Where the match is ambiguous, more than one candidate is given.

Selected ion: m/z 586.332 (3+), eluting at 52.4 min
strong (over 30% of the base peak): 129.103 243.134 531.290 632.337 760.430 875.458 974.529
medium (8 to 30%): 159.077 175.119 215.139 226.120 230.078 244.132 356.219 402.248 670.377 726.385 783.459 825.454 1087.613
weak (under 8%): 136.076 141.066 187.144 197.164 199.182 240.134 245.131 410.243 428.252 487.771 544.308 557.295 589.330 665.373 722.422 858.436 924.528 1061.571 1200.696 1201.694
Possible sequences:
1) GEKIELLVDKTENLR - high, 99%
Modified residues: none
Molecular formula: C76H133N21O26
Monoisotopic mass: 1755.9731 Da
Matched intensity: 71%
Measured neutral mass: 1755.974 Da
Annotation:
159.077	a2
175.119	y1
215.139	internal-IE-28
243.134	internal-IE
356.219	internal-IEL
402.248	y3
410.243	b4-18
428.252	b4
487.771	y8(2+)
531.290	y4
544.308	y9(2+)
557.295	b5
632.337	y5
665.373	y11(2+)
670.377	b6
726.385	b13-18(2+)
760.430	y6
783.459	b7
858.436	y7-17
875.458	y7
974.529	y8
1087.613	y9
1200.696	y10
1201.694	y10 M+1

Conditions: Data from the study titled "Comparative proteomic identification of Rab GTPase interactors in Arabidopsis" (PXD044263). Organism of origin: Arabidopsis thaliana. The sample: strain: Col-0; material: roots; treatment: naphthyl acetic acid; dose: 5 µM; time: 3 days after treatment (17 days growth); medium: 0.3x Murashige and Skoog, 1% sucrose, liquid; extract: anti-GFP co-immunoprecipitation of crosslinked microsomes. Protease used: trypsin. These spectra were measured on Q Exactive.